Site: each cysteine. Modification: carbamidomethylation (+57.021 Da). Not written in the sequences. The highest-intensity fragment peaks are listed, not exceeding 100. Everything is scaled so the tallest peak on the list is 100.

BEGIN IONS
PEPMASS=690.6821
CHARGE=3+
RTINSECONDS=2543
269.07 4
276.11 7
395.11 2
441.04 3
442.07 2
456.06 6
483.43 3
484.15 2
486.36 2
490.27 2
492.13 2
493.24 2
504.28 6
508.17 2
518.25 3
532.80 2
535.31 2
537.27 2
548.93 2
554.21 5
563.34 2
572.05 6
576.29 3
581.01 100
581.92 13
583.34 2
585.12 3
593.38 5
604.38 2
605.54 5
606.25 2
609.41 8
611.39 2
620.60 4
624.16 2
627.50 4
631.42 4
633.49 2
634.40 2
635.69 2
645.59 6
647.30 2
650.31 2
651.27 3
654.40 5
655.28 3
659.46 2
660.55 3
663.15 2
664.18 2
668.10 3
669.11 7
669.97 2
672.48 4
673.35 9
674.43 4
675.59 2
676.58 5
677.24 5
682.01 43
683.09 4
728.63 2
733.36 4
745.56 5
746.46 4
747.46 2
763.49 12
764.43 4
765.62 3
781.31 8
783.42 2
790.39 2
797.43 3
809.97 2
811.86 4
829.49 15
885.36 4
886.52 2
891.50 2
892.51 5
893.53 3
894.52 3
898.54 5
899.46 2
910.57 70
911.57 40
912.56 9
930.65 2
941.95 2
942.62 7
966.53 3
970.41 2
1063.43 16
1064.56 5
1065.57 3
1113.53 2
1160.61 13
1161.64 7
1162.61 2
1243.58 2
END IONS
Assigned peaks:
276.11,y2
781.31,y7
966.53,y9
1063.43,y10
1160.61,y11
581.01,y11 2+
654.40,y12 2+
733.36,y14 2+
605.54,b6
763.49,b8
504.28,b10 2+
576.29,y5-NH3
910.57,b9 or y18 2+
764.43,b8 M+1
1064.56,y10 M+1
Leading candidate: LHAAVLSAFPPGQSTSDDTR 0.99
Mods: none
Intensity explained: 41%
Bond coverage: 7 of 19
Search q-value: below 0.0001
Precursor neutral mass: 2069.024 Da

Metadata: Sample species: Cutibacterium granulosum DSM 20700. The protease here was trypsin. MS/MS on Orbitrap Fusion Lumos, fragmentation by CID. Fragment m/z values are accurate only to about 0.5.